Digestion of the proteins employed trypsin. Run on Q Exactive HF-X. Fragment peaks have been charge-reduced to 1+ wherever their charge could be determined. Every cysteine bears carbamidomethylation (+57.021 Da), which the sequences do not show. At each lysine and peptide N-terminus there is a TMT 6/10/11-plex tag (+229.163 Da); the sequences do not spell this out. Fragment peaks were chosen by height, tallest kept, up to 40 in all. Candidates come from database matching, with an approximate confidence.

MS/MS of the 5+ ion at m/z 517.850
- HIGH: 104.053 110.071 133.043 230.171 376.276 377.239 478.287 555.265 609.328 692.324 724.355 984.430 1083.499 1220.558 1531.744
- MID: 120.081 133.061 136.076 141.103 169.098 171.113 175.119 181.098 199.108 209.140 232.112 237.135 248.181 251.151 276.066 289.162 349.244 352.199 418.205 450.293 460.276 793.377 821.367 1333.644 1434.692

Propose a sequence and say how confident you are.
FTMDCVAPTIHVYEHHENR
Reliability: 99%

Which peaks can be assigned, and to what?
y1 (175.119), y2 (289.162), y3 (418.205), y4 (555.265), y5 (692.324), y6 (821.367), y7 (984.430), y8 (1083.499), y9 (1220.558), y10 (1333.644), y11 (1434.692), y12 (1531.744), b1 (377.239), b2 (478.287), b3 (609.328), b4 (724.355), y13-NH3^2+ (793.377), b2-H2O (460.276), a1 (349.244), a2 (450.293), internal AP-CO (141.103), internal AP (169.098), internal VA (171.113), internal PT-H2O (181.098), internal PT (199.108), internal HV-CO (209.140), internal HV (237.135), internal IH (251.151), internal DC (276.066), internal TIH (352.199), Imm-M (104.053), Imm-H (110.071), Imm-F (120.081), Imm-C(cam) (133.043), Imm-Y (136.076), whole tag (230.171)

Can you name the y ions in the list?
y1, y2, y3, y4, y5, y6, y7, y8, y9, y10, y11 and y12.